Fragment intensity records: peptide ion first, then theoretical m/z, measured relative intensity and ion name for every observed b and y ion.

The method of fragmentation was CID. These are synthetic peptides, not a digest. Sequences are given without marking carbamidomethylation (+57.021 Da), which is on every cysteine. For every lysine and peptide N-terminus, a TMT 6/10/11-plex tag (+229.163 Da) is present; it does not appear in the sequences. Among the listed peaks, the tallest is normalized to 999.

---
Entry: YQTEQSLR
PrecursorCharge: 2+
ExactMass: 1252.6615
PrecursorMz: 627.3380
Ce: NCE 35
msms:
  288.203: 70  # y2
  367.196: 120  # y6++
  375.235: 110  # y3
  393.234: 350  # b1
  431.225: 30  # y7++
  503.294: 949  # y4
  521.292: 340  # b2
  622.340: 90  # b3
  632.336: 20  # y5
  733.384: 340  # y6
  751.382: 999  # b4
  861.442: 569  # y7
  879.441: 320  # b5
  966.473: 490  # b6
  1079.557: 330  # b7

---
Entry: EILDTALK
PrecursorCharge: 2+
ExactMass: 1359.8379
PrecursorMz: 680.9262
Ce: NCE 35
msms:
  331.226: 100  # y4++
  359.213: 220  # b1
  376.276: 969  # y1
  445.281: 50  # y6++
  472.297: 240  # b2
  489.360: 450  # y2
  501.823: 30  # y7++
  560.397: 140  # y3
  585.381: 240  # b3
  661.445: 999  # y4
  700.408: 569  # b4
  776.472: 350  # y5
  801.456: 140  # b5
  872.493: 280  # b6
  889.556: 240  # y6
  985.577: 290  # b7
  1002.640: 240  # y7

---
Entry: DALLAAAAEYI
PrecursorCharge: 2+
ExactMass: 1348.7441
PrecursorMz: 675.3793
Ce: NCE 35
msms:
  295.165: 70  # y2
  345.197: 70  # b1
  416.234: 116  # b2
  424.208: 12  # y3
  495.245: 46  # y4
  529.318: 999  # b3
  566.282: 128  # y5
  637.319: 81  # y6
  642.402: 105  # b4
  708.356: 81  # y7
  713.440: 46  # b5
  784.477: 58  # b6
  821.440: 23  # y8
  855.514: 81  # b7
  926.551: 35  # b8
  1005.562: 12  # y10
  1055.593: 139  # b9

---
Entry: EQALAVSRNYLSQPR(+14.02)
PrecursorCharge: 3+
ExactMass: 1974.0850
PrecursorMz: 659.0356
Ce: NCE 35
msms:
  189.135: 10  # y1
  286.187: 90  # y2
  359.213: 140  # b1
  414.246: 60  # y3
  487.271: 160  # b2
  501.278: 260  # y4
  524.288: 50  # y8++
  542.819: 320  # b8++
  558.308: 330  # b3
  567.804: 70  # y9++
  599.841: 210  # b9++
  614.362: 270  # y5
  617.339: 50  # y10++
  652.857: 440  # y11++
  671.393: 280  # b4
  681.372: 260  # b10++
  709.399: 110  # y12++
  737.914: 430  # b11++
  742.430: 579  # b5
  744.918: 140  # y13++
  777.425: 220  # y6
  781.430: 370  # b12++
  808.947: 300  # y14++
  841.498: 310  # b6
  845.460: 999  # b13++
  891.468: 390  # y7
  893.986: 190  # b14++
  928.530: 80  # b7
  1134.601: 20  # y9
  1474.822: 10  # b11
  1561.854: 10  # b12

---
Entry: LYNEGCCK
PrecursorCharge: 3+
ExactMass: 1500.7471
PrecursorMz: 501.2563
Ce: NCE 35
msms:
  268.657: 50  # y2++
  343.254: 30  # b1
  348.672: 260  # y3++
  376.276: 470  # y1
  377.183: 350  # y4++
  441.704: 80  # y5++
  506.318: 320  # b2
  536.306: 999  # y2
  580.257: 10  # y7++
  620.361: 140  # b3
  696.337: 230  # y3
  749.403: 200  # b4
  753.359: 470  # y4
  806.425: 110  # b5
  882.401: 10  # y5
  966.455: 20  # b6

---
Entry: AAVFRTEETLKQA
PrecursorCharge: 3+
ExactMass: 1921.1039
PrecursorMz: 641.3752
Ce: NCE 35
msms:
  301.207: 147  # b1
  344.731: 59  # y4++
  372.244: 176  # b2
  387.745: 264  # b5++
  438.269: 59  # b6++
  459.777: 59  # y6++
  471.313: 411  # b3
  502.790: 353  # b7++
  524.298: 59  # y7++
  567.311: 735  # b8++
  575.371: 558  # y3
  617.835: 999  # b9++
  618.381: 764  # b4
  652.872: 88  # y9++
  674.377: 118  # b10++
  688.456: 235  # y4
  726.406: 118  # y10++
  774.482: 264  # b5
  775.941: 353  # y11++
  789.503: 588  # y5
  811.459: 500  # y12++
  853.006: 118  # b11++
  875.530: 470  # b6
  918.546: 353  # y6
  1004.573: 29  # b7
  1047.588: 88  # y7
  1133.615: 29  # b8
  1148.636: 118  # y8
  1347.747: 59  # b10